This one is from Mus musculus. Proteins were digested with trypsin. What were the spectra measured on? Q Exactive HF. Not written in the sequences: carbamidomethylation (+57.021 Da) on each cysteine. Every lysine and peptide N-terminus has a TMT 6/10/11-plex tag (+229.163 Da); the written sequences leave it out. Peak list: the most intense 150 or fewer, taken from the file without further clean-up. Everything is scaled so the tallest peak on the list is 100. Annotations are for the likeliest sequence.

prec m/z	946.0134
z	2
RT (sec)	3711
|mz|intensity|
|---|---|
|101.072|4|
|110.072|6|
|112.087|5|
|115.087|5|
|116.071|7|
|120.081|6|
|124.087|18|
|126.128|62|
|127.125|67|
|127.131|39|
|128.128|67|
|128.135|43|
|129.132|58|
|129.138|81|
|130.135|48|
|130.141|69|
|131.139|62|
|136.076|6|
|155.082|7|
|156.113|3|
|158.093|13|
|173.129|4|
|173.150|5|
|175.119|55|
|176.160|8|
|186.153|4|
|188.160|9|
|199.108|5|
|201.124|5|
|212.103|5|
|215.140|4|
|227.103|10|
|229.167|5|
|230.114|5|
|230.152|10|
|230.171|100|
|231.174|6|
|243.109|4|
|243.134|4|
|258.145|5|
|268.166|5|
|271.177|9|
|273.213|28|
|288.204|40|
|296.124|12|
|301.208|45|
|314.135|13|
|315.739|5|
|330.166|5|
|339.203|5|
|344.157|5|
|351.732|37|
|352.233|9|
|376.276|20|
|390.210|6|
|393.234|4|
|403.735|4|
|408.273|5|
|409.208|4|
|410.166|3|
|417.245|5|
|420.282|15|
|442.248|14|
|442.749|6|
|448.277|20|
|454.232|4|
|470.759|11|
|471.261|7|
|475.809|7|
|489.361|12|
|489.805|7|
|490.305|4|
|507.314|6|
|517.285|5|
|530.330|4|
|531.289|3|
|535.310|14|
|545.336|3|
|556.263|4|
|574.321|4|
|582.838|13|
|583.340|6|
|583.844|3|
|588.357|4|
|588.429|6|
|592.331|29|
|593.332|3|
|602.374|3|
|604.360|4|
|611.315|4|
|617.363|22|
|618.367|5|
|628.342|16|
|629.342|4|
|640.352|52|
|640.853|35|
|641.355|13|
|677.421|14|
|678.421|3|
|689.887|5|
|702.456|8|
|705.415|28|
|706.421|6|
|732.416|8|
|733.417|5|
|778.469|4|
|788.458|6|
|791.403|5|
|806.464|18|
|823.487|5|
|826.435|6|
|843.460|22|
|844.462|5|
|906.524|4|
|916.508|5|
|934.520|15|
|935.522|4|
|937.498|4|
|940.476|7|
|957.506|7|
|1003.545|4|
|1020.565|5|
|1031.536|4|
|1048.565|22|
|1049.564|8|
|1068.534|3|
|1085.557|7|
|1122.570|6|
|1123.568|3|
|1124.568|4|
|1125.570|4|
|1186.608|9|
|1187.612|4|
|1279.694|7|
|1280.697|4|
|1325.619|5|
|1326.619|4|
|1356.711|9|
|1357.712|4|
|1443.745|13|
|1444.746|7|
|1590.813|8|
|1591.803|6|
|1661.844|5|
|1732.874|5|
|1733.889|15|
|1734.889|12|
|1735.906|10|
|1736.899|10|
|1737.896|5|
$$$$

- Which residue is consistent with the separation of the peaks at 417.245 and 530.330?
  Gap: 113.085 | Match: leucine or isoleucine (L/I) | Residue mass: 113.084

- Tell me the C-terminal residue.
  Arginine, R.

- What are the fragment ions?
  imm. Q at 101.07; imm. R-NH3 at 112.09; imm. F at 120.08; reporter at 126.13; reporter at 127.13; reporter at 127.13; reporter at 128.13; reporter at 128.14; reporter at 129.13; reporter at 129.14; reporter at 130.14; reporter at 130.14; reporter at 131.14; y1-NH3 at 158.09; int(SI-CO) at 173.13; y1 at 175.12; int(PE-CO) at 199.11; int(SI) at 201.12; int(NP) at 212.10; int(LT) at 215.14; int(PE) at 227.10; int(TQ) at 230.11; whole tag at 230.17; whole tag iso1 at 231.17; int(QN) at 243.11; int(IE) at 243.13; int(SGL) at 258.15; y2-NH3 at 271.18; a1 at 273.21; y2 at 288.20; int(PES-H2O) at 296.12; b1 at 301.21; int(PES) at 314.14; int(ESI) at 330.17; int(TQN) at 344.16; y3 at 417.25; a2 at 420.28; b2 at 448.28; a3 at 507.31; y4 at 530.33; b3 at 535.31; int(PESIE) at 556.26; b4-H2O at 574.32; b4 at 592.33; b4 iso1 at 593.33; y5 at 617.36; y5 iso1 at 618.37; a5 at 677.42; a5 iso1 at 678.42; b5 at 705.42; b5 iso1 at 706.42; a6 at 778.47; b6-H2O at 788.46; b6 at 806.46; y7-NH3 at 826.44; y7 at 843.46; y7 iso1 at 844.46; a7 at 906.52; b7-H2O at 916.51; b7 at 934.52; b7 iso1 at 935.52; prec-NH3++ at 937.50; y8-NH3 at 940.48; y8 at 957.51; a8 at 1020.57; b8-NH3 at 1031.54; b8 at 1048.57; b8 iso1 at 1049.56; y9-NH3 at 1068.53; y9 at 1085.56; y10 at 1186.61; y10 iso1 at 1187.61; y12 at 1356.71; y12 iso1 at 1357.71; y13 at 1443.75; y13 iso1 at 1444.75; y14 at 1590.81; y14 iso1 at 1591.80

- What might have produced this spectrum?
  AFSGLTQNPESIELR (prob. 0.99)
Likely interfering peptide: KDLYANNVMSGGTTMYPGIADR (3+), giving y5 at 531.29; y6 at 628.34; b2 at 702.46; y7 at 791.40; y13 at 1325.62